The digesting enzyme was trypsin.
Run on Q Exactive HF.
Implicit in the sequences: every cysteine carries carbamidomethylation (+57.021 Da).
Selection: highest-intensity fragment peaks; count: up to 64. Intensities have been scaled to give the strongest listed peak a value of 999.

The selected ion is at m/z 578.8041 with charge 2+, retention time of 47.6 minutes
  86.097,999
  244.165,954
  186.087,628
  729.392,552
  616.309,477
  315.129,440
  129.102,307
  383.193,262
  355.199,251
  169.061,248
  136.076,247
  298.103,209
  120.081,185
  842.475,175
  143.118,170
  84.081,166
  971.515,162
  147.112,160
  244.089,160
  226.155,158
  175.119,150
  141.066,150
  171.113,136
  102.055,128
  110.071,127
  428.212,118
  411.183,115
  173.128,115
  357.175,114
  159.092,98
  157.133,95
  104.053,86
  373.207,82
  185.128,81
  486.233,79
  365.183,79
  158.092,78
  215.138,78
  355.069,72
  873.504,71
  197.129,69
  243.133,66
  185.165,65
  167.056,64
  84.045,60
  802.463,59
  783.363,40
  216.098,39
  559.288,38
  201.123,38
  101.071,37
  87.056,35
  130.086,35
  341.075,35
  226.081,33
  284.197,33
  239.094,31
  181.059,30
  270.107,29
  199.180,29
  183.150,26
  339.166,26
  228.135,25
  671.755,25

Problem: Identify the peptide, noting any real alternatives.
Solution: QGEIKQYYK - 0.90

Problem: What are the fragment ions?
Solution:
84.045	imm E-H2O
84.081	imm K-NH3
86.097	imm L/I
101.071	a1
102.055	imm E
129.102	y1-H2O
130.086	y1-NH3
136.076	imm Y
147.112	y1
158.092	a2
169.061	b2-NH3
186.087	b2
215.138	internal-EI-CO
243.133	internal-EI
298.103	b3-NH3
315.129	b3
411.183	b4-NH3
428.212	b4
729.392	y5
842.475	y6
971.515	y7

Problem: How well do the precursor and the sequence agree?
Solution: The theoretical m/z is 578.8035, which gives an error of +1.1 ppm.

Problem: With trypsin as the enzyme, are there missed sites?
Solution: Missed after K5; count 1.

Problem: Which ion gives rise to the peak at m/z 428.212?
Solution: That peak, m/z 428.212, is b4: the first 4 residues (QGEI), charge 1+.

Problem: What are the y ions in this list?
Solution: y1, y5, y6 and y7.